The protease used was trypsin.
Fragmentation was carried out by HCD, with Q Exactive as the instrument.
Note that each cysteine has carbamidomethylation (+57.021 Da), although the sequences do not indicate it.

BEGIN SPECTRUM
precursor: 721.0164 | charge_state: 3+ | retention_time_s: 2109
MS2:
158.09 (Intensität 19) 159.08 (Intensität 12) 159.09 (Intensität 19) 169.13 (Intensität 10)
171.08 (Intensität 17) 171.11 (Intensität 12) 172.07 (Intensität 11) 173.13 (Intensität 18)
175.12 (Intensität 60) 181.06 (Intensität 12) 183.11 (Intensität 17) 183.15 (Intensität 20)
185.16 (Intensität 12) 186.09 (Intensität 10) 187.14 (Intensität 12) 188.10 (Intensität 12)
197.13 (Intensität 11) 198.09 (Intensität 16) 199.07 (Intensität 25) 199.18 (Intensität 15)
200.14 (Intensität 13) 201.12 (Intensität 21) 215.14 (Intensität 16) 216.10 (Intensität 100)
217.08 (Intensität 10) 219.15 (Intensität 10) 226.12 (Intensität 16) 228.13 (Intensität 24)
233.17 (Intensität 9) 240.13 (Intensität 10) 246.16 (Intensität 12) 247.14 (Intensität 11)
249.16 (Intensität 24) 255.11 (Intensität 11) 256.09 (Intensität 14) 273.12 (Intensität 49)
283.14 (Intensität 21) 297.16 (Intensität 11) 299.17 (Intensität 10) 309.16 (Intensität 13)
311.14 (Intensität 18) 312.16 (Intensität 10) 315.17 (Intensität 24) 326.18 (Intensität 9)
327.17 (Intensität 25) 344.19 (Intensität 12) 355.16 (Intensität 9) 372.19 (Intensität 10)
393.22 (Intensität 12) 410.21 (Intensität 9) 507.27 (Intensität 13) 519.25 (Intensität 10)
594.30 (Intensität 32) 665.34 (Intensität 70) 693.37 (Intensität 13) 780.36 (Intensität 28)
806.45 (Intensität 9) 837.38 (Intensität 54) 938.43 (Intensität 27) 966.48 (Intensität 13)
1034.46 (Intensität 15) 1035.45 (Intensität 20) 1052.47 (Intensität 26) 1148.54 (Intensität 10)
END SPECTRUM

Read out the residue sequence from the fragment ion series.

The precursor at m/z 721.0164, charge 3+, has a neutral mass of 2160.027 Da.

y series, read from the C-terminus, starting from water plus a proton (19.018):
y1 175.12: +156.10 = R
y2 246.16: +71.04 = A
y3 393.22: +147.06 = F
y4 507.27: +114.05 = N
y5 594.30: +87.03 = S
y6 665.34: +71.04 = A
y7 780.36: +115.02 = D
y8 837.38: +57.02 = G
y9 938.43: +101.05 = T
y10 1052.47: +114.04 = N
Subtracting the last y ion from MH+: 1108.56 = a gap, not read here

b ions, from the N-terminus, starting at a proton (1.007):
b2 216.10: +215.09 = a gap (could be N + T, or Q + S, in either order)
b3 273.12: +57.02 = G
b4 372.19: +99.07 = V

Across the two ladders, b 372.19 to the complement of y 1052.47: 737.38 = a gap, not read here

So far the sequence reads <gap 215.09>GV<gap 737.38>NTGDASNFAR, with masses in place of the unread parts.

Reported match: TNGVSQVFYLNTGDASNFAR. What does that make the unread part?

- TN: calculated 215.091, observed 215.09
- SQVFYL: calculated 737.375, observed 737.38
Whole peptide: calculated 2160.024 Da, measured 2160.027.

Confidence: 99%
Interpreted peaks: b2 at 216.10 | y6 at 665.34 | y1 at 175.12 | y8 at 837.38 | b3 at 273.12 | y5 at 594.30 | y7 at 780.36 | y9 at 938.43 | y10 at 1052.47 | b2-NH3 at 199.07 | int. QV at 228.13 | int. VSQ at 315.17 | int. FY-CO at 283.14 | y10-NH3 at 1035.45 | y1-NH3 at 158.09 | int. FY at 311.14 | b2-H2O at 198.09 | y10-H2O at 1034.46 | b3-NH3 at 256.09 | int. QV-CO at 200.14 | y4 at 507.27 | int. TG at 159.08 | y3 at 393.22 | a2 at 188.10 | y2 at 246.16 | a4 at 344.19 | int. VSQ-H2O at 297.16 | int. VF at 247.14 | int. NG at 172.07 | b3-H2O at 255.11 | b4 at 372.19 | y11-NH3 at 1148.54 | int. VF-CO at 219.15 | b4-NH3 at 355.16 | int. VFY at 410.21